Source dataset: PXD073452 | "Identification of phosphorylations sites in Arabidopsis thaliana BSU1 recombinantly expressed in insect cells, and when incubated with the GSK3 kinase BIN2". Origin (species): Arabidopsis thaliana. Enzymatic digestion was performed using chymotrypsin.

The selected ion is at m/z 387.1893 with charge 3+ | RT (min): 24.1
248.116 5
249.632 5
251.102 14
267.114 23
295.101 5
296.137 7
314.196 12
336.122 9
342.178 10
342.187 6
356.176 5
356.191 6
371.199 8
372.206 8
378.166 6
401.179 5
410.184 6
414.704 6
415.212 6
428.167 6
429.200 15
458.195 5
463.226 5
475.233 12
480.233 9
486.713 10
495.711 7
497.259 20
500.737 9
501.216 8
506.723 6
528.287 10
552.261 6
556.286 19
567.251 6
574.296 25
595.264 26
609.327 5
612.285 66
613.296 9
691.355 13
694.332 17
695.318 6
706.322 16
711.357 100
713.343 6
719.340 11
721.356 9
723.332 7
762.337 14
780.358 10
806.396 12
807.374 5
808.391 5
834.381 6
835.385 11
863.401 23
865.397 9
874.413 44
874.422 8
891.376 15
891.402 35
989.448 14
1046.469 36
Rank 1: LGDYVDRGQH
Match probability: 99%
Mods: none; Formula: C49H74N16O17; Calculated monoisotopic mass: 1158.5418 Da; Mass error: +3.7 ppm; Bonds covered: 6 of 9; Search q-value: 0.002; Peptide ends: one end was not made by the enzyme
Explained peaks:
248.116 5 ?
249.632 5 ?
251.102 14 ?
267.114 23 y2-NH3
295.101 5 ?
296.137 7 ?
314.196 12 ?
336.122 9 internal-GDY
342.178 10 ?
342.187 6 internal-RGQ
356.176 5 y6^2
356.191 6 ?
371.199 8 ?
372.206 8 ?
378.166 6 internal-DYV
401.179 5 ?
410.184 6 ?
414.704 6 ?
415.212 6 ?
428.167 6 ?
429.200 15 y7-NH3^2
458.195 5 ?
463.226 5 ?
475.233 12 ?
480.233 9 y4-NH3
486.713 10 y8-NH3^2
495.711 7 ?
497.259 20 y4
500.737 9 ?
501.216 8 ?
506.723 6 ?
528.287 10 ?
552.261 6 ?
556.286 19 ?
567.251 6 ?
574.296 25 ?
595.264 26 y5-NH3
609.327 5 ?
612.285 66 y5
613.296 9 ?
691.355 13 ?
694.332 17 y6-NH3
695.318 6 ?
706.322 16 ?
711.357 100 y6
713.343 6 ?
719.340 11 ?
721.356 9 ?
723.332 7 ?
762.337 14 ?
780.358 10 ?
806.396 12 ?
807.374 5 ?
808.391 5 ?
834.381 6 ?
835.385 11 ?
863.401 23 ?
865.397 9 ?
874.413 44 y7
874.422 8 ?
891.376 15 ?
891.402 35 ?
989.448 14 y8
1046.469 36 y9